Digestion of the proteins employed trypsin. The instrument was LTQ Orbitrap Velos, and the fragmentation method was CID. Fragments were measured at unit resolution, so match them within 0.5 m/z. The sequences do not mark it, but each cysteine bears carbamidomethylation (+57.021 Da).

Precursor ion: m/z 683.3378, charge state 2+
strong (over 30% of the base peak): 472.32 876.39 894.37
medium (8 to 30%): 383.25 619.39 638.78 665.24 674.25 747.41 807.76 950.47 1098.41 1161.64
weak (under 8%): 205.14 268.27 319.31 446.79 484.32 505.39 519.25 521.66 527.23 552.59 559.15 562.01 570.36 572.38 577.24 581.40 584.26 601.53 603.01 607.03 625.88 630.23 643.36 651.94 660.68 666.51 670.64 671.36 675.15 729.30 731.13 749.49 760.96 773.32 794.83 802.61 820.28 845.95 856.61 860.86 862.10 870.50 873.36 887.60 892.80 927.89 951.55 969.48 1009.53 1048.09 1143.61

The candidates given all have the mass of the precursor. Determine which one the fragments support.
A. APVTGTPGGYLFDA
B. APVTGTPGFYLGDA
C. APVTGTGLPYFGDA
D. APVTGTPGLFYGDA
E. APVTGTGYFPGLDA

E, peptide APVTGTGYFPGLDA. Matched b and y ions: 5 for A, 5 for B, 8 for C, 7 for D and 11 for E.

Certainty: high, 99%
Annotation:
ion	m/z
y_2	205.14
y_5	472.32
y_6	619.39
y_11	1098.41
b_3	268.27
b_6	527.23
b_7	584.26
b_8	747.41
b_9	894.37
b_12	1161.64
b_8-H2O	729.30
b_9-H2O	876.39
b_12-H2O	1143.61
parent-H2O++	674.25